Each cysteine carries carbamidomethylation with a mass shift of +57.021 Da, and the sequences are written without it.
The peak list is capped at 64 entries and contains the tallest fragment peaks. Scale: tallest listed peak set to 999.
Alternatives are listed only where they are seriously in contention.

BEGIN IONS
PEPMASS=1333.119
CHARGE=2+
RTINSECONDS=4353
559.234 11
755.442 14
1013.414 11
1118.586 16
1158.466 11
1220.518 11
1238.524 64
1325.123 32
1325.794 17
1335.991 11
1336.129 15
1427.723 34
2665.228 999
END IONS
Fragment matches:
755.44 → y7
1118.59 → y10 +YEA
1427.72 → y13 +PPD
1238.52 → b12
1220.52 → b12-H2O
2665.23 → p
Top candidate: ISFANSNSSESNPPDYEAVDVLGPR
ID confidence: low
Observed mass: 2664.223 Da

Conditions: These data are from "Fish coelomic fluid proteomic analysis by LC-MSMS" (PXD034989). The proteins were cleaved with trypsin. The peptides were measured on timsTOF Pro.